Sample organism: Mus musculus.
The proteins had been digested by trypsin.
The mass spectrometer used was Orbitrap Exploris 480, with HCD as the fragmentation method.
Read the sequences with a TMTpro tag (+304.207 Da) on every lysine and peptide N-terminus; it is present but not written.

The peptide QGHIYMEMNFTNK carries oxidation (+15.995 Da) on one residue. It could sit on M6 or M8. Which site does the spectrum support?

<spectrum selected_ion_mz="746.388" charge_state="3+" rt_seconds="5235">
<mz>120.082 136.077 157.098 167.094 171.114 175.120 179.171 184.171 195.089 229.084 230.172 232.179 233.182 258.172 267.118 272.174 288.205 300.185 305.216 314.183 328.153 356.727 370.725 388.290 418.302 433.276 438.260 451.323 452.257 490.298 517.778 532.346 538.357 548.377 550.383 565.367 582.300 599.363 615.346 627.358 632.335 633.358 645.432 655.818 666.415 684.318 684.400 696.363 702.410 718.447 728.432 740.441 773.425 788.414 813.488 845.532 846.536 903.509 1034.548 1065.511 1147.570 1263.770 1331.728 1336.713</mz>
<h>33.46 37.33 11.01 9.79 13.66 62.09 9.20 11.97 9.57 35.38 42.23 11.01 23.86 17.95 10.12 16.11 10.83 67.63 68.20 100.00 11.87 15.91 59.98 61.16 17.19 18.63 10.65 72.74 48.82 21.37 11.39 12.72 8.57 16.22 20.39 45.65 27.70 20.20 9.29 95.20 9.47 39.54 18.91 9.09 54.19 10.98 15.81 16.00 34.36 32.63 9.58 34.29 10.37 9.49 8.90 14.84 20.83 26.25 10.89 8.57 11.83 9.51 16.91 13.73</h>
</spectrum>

The modified site is M8, giving QGHIYMEM[+15.9949]NFTNK. M8 accounts for b6++ at 517.778, b7++ at 582.300 and b6+ at 1034.548, which M6 cannot do.

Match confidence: 99%
Peak assignments:
- 314.183: b3++
- 627.358: b3+
- 451.323: y1+
- 305.216: whole tag
- 370.725: b4++
- 666.415: y3+
- 452.257: b5++
- 565.367: y2+
- 136.077: immonium Y
- 740.441: b4+
- 120.082: immonium F
- 582.300: b7++
- 903.509: b5+
- 490.298: b2+
- 599.363: a3+
- 433.276: b1+
- 517.778: b6++
- 1034.548: b6+
- 167.094: internal-GH-CO
- 195.089: internal-GH
- 655.818: b8++
- 813.488: y4+